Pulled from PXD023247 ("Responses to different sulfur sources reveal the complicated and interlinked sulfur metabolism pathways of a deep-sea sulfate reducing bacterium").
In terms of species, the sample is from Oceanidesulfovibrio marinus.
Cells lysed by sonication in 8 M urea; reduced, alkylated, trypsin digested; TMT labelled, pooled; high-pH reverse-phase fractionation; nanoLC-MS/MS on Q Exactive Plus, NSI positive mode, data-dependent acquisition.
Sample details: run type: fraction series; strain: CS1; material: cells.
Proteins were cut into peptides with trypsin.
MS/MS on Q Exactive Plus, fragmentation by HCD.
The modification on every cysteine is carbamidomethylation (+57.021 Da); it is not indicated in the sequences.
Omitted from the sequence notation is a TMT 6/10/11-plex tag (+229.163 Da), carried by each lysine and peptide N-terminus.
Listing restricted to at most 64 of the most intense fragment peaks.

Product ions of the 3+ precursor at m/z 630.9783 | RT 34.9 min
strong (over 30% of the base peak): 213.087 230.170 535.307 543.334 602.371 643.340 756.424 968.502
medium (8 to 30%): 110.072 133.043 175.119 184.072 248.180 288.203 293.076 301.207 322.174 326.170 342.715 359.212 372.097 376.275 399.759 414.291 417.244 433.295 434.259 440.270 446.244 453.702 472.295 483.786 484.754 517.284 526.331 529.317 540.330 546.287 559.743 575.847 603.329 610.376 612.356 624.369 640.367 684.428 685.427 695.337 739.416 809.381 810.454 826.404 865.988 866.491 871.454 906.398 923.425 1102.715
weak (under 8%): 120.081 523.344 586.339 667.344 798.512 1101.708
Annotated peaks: y1 +R (175.12); y2 +L (288.20); y3 +E (417.24); y4 +E (546.29); y5 +P (643.34); y5^2 (322.17); y6 +I (756.42); y7 +D (871.45); y8 +P (968.50); y8^2 (484.75); b2 +GF (434.26); b3 +T (535.31); b4 +C (695.34); b5 +N (809.38); b6 +N (923.43); b6-NH3 (906.40); a4 (667.34); int. PDI (326.17); imm. F (120.08); imm. C(cam) (133.04); intact tag (230.17)
What it could be: {"GFTCNNPDIPEELR": 0.99}
PTMs: only the fixed ones
Chemical formula: C78[13C]4H128N21[15N]O27S
Source protein: Glycogen debranching enzyme GlgX (glgX, A0A6P1ZEC9)
Residues: 164-177
Observed mass: 1889.913 Da
Order taken from the database: G1-F2